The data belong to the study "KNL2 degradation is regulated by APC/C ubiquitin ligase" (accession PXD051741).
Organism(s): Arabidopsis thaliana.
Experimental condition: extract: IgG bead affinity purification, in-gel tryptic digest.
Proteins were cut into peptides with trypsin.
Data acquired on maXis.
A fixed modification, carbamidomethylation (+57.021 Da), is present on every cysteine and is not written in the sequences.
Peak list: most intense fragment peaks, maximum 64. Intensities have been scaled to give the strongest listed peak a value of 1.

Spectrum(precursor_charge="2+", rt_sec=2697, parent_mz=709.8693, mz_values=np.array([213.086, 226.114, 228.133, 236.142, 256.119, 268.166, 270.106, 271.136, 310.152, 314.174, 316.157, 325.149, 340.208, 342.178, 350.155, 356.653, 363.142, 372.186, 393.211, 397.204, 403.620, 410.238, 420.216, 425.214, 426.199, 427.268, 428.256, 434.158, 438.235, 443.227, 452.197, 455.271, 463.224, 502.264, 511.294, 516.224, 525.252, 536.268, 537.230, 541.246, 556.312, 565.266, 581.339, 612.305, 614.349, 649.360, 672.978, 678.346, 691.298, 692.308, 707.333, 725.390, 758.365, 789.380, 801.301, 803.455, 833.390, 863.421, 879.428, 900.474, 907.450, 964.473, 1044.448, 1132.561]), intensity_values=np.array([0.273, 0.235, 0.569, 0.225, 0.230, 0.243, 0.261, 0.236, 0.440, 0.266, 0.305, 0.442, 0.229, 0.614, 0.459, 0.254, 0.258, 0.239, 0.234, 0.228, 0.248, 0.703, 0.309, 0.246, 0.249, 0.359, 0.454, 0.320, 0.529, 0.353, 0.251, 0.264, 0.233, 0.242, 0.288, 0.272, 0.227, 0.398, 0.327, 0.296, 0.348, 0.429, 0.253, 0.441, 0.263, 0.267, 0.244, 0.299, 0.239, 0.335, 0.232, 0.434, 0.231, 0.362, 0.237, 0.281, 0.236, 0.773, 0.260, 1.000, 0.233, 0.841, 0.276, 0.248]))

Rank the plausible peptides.
GGLNITGQLGDVM(ox)K (0.99)

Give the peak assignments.
228.133  b3
325.149  b4-NH3
342.178  b4
393.211  y3
438.235  b5-NH3
556.312  b6
565.266  y5
614.349  y6-CH4SO
678.346  y6
789.380  y7-NH3
863.421  y8
900.474  y9-CH4SO
964.473  y9

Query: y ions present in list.
y3, y5, y6, y8 and y9.

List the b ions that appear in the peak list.
b3, b4 and b6.

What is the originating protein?
Lon protease homolog 1, mitochondrial (LON1, P93655), residues 784 to 797; number of other genes with the same peptide: 5.